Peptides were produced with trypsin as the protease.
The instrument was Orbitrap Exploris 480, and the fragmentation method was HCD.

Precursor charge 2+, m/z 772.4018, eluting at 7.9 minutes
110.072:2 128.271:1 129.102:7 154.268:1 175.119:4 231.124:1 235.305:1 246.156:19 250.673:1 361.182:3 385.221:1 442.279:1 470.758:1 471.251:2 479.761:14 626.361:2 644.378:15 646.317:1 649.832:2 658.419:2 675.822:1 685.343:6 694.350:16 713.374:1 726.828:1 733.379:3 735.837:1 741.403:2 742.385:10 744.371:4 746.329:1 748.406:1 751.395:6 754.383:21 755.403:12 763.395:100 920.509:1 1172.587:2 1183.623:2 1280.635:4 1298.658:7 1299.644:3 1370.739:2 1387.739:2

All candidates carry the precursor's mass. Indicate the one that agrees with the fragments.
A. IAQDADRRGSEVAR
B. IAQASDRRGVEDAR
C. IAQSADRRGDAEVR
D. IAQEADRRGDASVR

Answer: B
Matches among the b and y ions: 5 for A, 11 for B, 6 for C and 3 for D.

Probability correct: 99%
Peak identities:
- 175.12: y(1)
- 246.16: y(2)
- 361.18: y(3)
- 470.76: y(8)-H2O++
- 471.25: b(5)
- 479.76: y(8)++
- 646.32: y(6)
- 649.83: b(12)++
- 685.34: b(13)++
- 742.39: b(7)
- 763.40: parent-H2O++
- 1183.62: b(11)
- 1280.64: b(12)-H2O
- 1298.66: b(12)